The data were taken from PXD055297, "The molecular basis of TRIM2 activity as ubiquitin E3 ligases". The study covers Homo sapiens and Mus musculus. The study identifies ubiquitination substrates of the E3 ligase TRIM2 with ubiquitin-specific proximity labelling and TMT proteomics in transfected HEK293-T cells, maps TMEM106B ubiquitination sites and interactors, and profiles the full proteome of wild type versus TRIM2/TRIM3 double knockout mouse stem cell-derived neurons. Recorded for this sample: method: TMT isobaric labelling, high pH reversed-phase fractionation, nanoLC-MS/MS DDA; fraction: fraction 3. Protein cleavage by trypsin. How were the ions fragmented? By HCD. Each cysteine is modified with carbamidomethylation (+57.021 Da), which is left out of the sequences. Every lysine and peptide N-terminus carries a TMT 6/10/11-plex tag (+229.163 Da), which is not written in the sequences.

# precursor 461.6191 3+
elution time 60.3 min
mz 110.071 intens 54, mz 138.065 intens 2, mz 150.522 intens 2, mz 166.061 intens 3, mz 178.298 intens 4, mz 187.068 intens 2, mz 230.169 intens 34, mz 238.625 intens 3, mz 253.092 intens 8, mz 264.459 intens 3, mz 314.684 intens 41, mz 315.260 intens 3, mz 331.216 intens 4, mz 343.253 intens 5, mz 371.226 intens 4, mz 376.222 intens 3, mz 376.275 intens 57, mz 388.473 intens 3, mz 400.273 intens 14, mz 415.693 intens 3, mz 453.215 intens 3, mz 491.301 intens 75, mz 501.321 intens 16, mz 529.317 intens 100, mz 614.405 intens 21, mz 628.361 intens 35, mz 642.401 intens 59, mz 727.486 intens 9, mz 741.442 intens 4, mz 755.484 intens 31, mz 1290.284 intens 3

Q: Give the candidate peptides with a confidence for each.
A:
  LGELLHDK, 0.99

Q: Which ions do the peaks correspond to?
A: {"imm H": 110.071, "tag ion": 230.169, "int HD": 253.092, "y(3)²⁺": 314.684, "a(1)": 315.260, "b(1)": 343.253, "y(4)²⁺": 371.226, "y(1)": 376.275, "b(2)": 400.273, "y(2)": 491.301, "a(3)": 501.321, "b(3)": 529.317, "a(4)": 614.405, "y(3)": 628.361, "b(4)": 642.401, "a(5)": 727.486, "y(4)": 741.442, "b(5)": 755.484}

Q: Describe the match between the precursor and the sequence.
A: Theory gives m/z 461.6184; the error is then +1.4 ppm.

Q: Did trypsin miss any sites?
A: Missed sites: 0.